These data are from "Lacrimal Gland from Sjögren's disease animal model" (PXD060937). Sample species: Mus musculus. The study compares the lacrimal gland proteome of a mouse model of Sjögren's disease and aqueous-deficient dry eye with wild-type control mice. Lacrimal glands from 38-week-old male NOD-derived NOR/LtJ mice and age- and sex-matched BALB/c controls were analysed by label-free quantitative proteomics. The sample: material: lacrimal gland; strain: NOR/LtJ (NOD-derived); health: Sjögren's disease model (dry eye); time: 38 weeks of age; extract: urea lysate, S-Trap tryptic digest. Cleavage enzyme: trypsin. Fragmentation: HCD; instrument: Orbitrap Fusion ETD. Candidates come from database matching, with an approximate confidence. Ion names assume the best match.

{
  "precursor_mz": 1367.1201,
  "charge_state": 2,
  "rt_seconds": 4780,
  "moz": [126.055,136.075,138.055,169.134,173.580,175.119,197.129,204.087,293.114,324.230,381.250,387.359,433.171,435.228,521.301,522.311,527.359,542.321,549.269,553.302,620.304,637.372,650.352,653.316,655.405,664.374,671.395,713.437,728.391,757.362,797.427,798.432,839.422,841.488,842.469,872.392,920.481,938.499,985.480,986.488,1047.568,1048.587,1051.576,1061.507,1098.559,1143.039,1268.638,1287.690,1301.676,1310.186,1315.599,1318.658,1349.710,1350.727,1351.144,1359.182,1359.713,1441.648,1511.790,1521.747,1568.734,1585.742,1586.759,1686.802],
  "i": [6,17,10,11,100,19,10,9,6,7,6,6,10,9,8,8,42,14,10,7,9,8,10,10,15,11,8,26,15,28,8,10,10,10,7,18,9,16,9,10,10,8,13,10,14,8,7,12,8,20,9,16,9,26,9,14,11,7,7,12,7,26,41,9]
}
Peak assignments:
136.075  immonium Y
293.114  b2
433.171  b4-H2O
549.269  y5
620.304  y6
757.362  y7
872.392  y8
985.480  y9
986.488  y9 13C
1098.559  y10
1568.734  y14-NH3
1585.742  y14
1586.759  y14 13C
1686.802  y15
Ranking:
* YESAYGTQFTPC[Methylthio]QLLLDHANNSSK - 0.90
Modified residues: methylthio (MMTS) blocking on C12 | Precursor mass error: +1.7 ppm | Bonds covered: 9 of 23 | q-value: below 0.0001 | Neutral mass: 2732.226 Da